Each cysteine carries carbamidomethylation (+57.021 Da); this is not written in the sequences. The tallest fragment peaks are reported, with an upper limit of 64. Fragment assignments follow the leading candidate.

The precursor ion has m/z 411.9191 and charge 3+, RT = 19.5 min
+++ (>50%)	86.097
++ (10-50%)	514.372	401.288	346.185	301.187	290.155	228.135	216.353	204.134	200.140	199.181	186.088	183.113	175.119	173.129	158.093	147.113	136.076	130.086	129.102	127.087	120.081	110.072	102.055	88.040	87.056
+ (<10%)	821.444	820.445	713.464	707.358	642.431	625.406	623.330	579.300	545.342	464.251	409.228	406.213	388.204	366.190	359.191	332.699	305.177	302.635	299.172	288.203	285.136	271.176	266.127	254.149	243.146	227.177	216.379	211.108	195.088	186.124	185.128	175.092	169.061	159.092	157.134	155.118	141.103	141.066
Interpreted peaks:
ion	m/z
imm L/I	86.097
imm H	110.072
y1	175.119
y4	514.372
y3	401.288
y1-NH3	158.093
y5	642.431
b2	195.088
y2	288.203
y6	713.464
y5-NH3	625.406
y2-NH3	271.176
Top hit: HGKTPAQILIR
Confidence in the match: 99%
Close rivals: nothing close
Modifications: none
Molecular formula: C55H96N18O14
Precursor mass error: +0.1 ppm
Bonds covered: 7 of 10
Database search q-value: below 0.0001
Source protein: Aldo keto reductase family 1 member B4 (EmuJ_000523800, A0A068XZU8)
Measured neutral mass: 1232.735 Da

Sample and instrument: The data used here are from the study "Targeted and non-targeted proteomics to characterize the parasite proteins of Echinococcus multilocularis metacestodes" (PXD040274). In terms of species, the sample is from Echinococcus multilocularis. The sample: material: metacestode vesicle tissue; method: nanoLC C18, Q Exactive, data-dependent label-free. Proteins were digested with trypsin. Fragmentation method: HCD.